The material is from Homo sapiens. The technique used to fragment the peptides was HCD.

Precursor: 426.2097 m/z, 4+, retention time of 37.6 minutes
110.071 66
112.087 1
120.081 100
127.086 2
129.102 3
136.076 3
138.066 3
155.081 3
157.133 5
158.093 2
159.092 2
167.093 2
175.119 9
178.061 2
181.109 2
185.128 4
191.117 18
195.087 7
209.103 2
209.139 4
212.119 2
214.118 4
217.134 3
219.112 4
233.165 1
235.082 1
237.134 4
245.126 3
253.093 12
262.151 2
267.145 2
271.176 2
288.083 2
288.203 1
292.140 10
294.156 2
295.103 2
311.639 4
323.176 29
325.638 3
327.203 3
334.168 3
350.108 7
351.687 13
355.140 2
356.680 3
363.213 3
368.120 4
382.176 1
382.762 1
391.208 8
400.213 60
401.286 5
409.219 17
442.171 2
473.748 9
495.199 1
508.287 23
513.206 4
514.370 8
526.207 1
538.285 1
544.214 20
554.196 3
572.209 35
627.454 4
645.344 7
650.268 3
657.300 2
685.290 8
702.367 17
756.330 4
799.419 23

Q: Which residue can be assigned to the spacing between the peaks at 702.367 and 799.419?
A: Gap of 97.052 observed, consistent with residue mass 97.053 for proline (P).

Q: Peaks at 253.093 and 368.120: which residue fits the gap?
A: The spacing of 115.027 matches aspartate (D), whose residue mass is 115.027.

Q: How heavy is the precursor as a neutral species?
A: A neutral mass of 1700.810 Da follows from (m/z − 1.00728) × 4.

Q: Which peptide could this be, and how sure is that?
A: HDDGFLAFPGHVFSR
Posterior probability: 0.99

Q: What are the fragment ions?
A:
ion	m/z
H immonium	110.071
R-NH3 immonium	112.087
F immonium	120.081
internal PG-CO	127.086
internal PG	155.081
internal LA-CO	157.133
y1-NH3	158.093
internal GH-CO	167.093
y1	175.119
internal LA	185.128
internal AF-CO	191.117
internal GH	195.087
internal HV-CO	209.139
internal AF	219.112
b2-H2O	235.082
internal HV	237.134
y2-NH3	245.126
b2	253.093
y2	262.151
y7^3	267.145
internal DDG	288.083
internal PGH	292.140
internal GHV	294.156
y5^2	323.176
b3-H2O	350.108
y6^2	351.687
b3	368.120
y3-H2O	391.208
y7^2	400.213
y3	409.219
y8^2	473.748
y4	508.287
a5	544.214
b5-H2O	554.196
b5	572.209
y5	645.344
a6	657.300
b6	685.290
y6	702.367
b7	756.330
y7	799.419

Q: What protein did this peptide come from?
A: Basement membrane-specific heparan sulfate proteoglycan core protein (HSPG2, P98160), residues 4207 to 4221.